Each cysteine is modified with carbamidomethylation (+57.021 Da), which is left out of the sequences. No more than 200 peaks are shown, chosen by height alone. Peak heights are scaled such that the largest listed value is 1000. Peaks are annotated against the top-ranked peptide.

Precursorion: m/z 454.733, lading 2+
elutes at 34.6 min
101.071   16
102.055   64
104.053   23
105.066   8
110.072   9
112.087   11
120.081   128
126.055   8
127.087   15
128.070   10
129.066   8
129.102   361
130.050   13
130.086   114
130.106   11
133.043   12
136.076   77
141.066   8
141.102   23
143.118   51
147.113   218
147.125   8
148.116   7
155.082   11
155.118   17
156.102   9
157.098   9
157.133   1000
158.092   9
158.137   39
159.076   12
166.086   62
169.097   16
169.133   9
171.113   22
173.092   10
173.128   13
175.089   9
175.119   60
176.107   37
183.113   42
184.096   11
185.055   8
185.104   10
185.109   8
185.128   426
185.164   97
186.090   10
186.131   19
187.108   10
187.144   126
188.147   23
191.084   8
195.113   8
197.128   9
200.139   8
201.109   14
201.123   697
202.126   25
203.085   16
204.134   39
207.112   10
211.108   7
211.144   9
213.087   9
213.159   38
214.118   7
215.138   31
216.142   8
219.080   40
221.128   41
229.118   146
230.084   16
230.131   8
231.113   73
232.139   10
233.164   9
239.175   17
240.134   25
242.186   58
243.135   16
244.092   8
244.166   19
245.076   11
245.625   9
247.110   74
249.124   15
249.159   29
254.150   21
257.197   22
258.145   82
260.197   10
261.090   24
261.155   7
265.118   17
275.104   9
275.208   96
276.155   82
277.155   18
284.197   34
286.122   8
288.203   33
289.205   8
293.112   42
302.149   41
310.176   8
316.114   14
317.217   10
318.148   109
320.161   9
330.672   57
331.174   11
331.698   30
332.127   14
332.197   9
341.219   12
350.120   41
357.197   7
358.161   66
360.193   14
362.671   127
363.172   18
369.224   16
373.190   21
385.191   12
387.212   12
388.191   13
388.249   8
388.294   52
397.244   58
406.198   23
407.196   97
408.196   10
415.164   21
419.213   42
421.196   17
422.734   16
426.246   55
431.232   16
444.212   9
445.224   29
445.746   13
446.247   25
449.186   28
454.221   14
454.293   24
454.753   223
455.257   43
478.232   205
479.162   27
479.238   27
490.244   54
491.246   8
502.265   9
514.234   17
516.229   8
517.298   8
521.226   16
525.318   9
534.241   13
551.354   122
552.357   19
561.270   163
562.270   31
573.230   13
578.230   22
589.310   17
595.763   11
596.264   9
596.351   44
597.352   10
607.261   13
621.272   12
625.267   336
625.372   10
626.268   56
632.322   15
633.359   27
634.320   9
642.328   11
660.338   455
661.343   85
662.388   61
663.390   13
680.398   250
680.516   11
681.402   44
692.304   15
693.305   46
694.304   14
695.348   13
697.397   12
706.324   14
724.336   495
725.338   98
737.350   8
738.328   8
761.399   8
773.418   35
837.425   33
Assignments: 147.113 y1 +K; 276.155 y2 +E; 407.196 y3 +M; 478.232 y4 +A; 625.267 y5 +M[Oxidation]; 724.336 y6 +V; 362.671 y6^2; 837.425 y7 +L; 419.213 y7^2; 185.128 b2 +AL; 284.197 b3 +V; 431.232 b4 +M[Oxidation]; 502.265 b5 +A; 129.102 y1-H2O; 130.086 y1-NH3; 258.145 y2-H2O; 561.270 y5-CH4SO; 607.261 y5-H2O; 660.338 y6-CH4SO; 706.324 y6-H2O; 330.672 y6-CH4SO^2; 773.418 y7-CH4SO; 387.212 y7-CH4SO^2; 157.133 a2; 422.734 precursor-CH4SO^2; 175.089 internal-AM-CO; 185.164 internal-LV-CO; 191.084 internal-M[Oxidation]A-CO; 203.085 internal-AM; 213.159 internal-LV; 219.080 internal-M[Oxidation]A; 247.110 internal-VM[Oxidation]; 261.090 internal-ME; 318.148 internal-VM[Oxidation]A; 332.127 internal-AME; 350.120 internal-M[Oxidation]AM; 360.193 internal-LVM[Oxidation]; 449.186 internal-VM[Oxidation]AM; 479.162 internal-M[Oxidation]AME; 102.055 imm. E; 104.053 imm. M; 130.106 y1-H2O+i; 148.116 y1+i; 158.137 a2+i; 186.131 b2+i; 331.174 y6-CH4SO^2+i; 363.172 y6^2+i; 408.196 y3+i; 479.238 y4+i; 562.270 y5-CH4SO+i; 626.268 y5+i; 661.343 y6-CH4SO+i; 725.338 y6+i
First choice: ALVM[Oxidation]AMEK
Match confidence: 99%
Calculated monoisotopic mass: 907.4507 Da
Cleavages seen: 7 of 7
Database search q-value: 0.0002
Organism: Marchantia polymorpha

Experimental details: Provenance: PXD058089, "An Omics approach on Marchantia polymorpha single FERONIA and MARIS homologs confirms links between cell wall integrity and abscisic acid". Species of origin: Marchantia polymorpha. Enzyme: trypsin. Fragmentation: HCD; instrument: Q Exactive Plus.